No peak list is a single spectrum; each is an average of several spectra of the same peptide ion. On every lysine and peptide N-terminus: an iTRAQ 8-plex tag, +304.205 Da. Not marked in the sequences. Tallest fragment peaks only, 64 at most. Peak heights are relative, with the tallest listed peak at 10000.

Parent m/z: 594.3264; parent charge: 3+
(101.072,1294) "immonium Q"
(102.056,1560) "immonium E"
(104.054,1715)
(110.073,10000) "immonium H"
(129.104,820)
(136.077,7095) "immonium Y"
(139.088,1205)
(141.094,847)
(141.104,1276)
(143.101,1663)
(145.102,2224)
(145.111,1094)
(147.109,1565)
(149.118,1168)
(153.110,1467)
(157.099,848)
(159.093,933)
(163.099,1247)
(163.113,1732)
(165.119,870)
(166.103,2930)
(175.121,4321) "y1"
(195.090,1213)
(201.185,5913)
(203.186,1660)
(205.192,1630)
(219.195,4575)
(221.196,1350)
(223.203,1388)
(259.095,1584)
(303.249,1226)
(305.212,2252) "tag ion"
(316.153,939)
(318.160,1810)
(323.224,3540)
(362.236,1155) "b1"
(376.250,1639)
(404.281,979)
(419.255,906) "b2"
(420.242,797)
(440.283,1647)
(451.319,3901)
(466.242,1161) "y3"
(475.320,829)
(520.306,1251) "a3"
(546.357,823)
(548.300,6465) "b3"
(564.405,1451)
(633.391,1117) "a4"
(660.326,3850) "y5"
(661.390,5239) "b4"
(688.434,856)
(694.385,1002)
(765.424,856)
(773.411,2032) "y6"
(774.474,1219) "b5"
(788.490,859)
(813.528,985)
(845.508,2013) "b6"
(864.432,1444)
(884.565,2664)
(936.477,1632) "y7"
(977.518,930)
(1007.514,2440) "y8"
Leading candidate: GGELIAYLGHYQR (99%)
Calculated monoisotopic mass: 1779.9575 Da
Species: Escherichia coli
Order taken from the database: G9-H10, Y11-Q12

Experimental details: In terms of species, the sample is from Escherichia coli. Fragmentation: HCD.